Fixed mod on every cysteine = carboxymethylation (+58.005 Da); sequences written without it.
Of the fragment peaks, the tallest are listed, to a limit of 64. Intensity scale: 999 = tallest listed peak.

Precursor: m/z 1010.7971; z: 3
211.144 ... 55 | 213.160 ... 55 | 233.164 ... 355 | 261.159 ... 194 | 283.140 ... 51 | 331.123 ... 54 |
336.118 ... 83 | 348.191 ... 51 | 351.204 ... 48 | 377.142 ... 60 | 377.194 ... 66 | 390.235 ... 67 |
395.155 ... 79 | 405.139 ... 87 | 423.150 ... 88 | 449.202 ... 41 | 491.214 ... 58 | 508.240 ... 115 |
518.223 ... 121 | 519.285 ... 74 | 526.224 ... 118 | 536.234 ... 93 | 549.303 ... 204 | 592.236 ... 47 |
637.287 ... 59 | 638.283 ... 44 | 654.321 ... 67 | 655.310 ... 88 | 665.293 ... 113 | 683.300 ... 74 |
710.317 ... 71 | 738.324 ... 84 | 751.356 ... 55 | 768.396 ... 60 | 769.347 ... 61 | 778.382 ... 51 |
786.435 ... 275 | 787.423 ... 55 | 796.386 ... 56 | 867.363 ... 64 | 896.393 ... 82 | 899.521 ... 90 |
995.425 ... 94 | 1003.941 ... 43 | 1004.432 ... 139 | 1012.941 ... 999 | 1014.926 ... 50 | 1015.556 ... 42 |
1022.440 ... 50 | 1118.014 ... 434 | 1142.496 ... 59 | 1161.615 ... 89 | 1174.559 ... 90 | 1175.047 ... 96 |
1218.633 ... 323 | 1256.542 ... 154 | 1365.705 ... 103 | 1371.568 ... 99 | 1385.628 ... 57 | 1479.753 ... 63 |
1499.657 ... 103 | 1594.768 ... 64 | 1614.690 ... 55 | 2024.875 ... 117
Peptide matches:
1. FLSN(deam)GYIPIPGQQDKDNFQETMEAMR [85%]
PTMs: deamidation on N4 | Monoisotopic mass: 3029.3899 Da | Mass error: -6.7 ppm | Share of listed intensity explained: 61% | Backbone bonds with an ion: 15 of 25 | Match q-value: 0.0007 | Taxon: Callithrix jacchus | Neutral mass: 3029.369 Da | Stretches of unproven order: F1-L2, N4-Y6, P8-I9, P10-Q13, M22-E23, A24-R26
Marked peaks:
| m/z | ion |
|---|---|
| 211.144 | internal-IP |
| 233.164 | a2 |
| 261.159 | b2 |
| 283.140 | internal-PGQ |
| 336.118 | internal-N(deam)GY |
| 348.191 | b3 |
| 377.142 | internal-DNF |
| 377.194 | y3 |
| 423.150 | internal-SN(deam)GY |
| 449.202 | internal-N(deam)GYI |
| 526.224 | internal-PGQQD |
| 637.287 | y5 |
| 654.321 | internal-PGQQDK |
| 655.310 | a6 |
| 665.293 | b6-H2O |
| 683.300 | b6 |
| 738.324 | y6 |
| 768.396 | a7 |
| 778.382 | b7-H2O |
| 796.386 | b7 |
| 867.363 | y7 |
| 995.425 | y8 |
| 1003.941 | y17-H2O++ |
| 1004.432 | y17-NH3++ |
| 1012.941 | y17++ |
| 1118.014 | y19++ |
| 1142.496 | y9 |
| 1174.559 | y20++ |
| 1256.542 | y10 |
| 1371.568 | y11 |
| 1385.628 | y24++ |
| 1499.657 | y12 |
| 1614.690 | y13 |
| 2024.875 | y17 |

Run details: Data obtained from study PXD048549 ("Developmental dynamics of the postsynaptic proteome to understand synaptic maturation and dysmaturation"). The study's record names Callithrix jacchus and Mus musculus. The study tracks how the protein composition of the postsynaptic density changes during brain development in mice (2 to 12 weeks) and common marmosets (0 to 24 months) using label-free proteomics of purified postsynaptic density fractions. This dataset holds a single marmoset brain run, so it supports no within-dataset comparison. Conditions of this sample: health: normal; time: adult; extract: postsynaptic density fraction. Proteolysis: trypsin. Tandem mass spectra were obtained on Q Exactive HF-X by means of HCD fragmentation.